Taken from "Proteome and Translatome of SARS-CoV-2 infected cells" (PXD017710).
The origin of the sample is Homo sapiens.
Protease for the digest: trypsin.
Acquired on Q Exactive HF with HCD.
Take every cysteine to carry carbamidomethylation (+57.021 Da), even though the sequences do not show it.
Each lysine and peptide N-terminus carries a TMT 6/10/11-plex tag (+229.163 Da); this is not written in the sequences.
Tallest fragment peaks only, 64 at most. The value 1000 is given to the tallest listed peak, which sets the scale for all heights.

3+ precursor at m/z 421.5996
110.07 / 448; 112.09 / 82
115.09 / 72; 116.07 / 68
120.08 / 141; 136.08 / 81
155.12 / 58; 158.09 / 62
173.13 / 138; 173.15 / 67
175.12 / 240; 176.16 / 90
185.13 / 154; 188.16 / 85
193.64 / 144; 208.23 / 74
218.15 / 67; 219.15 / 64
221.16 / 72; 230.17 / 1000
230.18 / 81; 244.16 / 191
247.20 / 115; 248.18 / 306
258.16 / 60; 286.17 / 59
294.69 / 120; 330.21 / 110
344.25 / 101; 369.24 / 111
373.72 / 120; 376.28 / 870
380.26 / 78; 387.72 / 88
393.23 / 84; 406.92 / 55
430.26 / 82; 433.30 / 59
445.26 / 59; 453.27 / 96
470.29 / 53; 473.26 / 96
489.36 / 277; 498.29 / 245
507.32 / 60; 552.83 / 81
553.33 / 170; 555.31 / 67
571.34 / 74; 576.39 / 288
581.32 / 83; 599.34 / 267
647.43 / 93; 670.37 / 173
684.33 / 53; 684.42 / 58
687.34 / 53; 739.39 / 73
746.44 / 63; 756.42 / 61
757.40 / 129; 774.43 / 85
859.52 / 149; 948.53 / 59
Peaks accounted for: {"y1 +K": 376.28, "y2 +L": 489.36, "y3 +S": 576.39, "y4 +A": 647.43, "b1++ +R": 193.64, "b2++ +E": 258.16, "b5 +TAS": 774.43, "b5++": 387.72, "b2-NH3": 498.29, "b3-NH3": 599.34, "b4-NH3": 670.37, "b5-H2O": 756.42, "b5-NH3": 757.40, "a5": 746.44, "R-NH3 immonium": 112.09, "tag ion": 230.17}
Top candidate: RETASLK
Estimated confidence: secure, 99%
PTMs: only the fixed ones
Calculated monoisotopic mass: 1261.7760 Da
Error: +0.8 ppm
Matched intensity: 44%
Order not fixed by the main ion series: none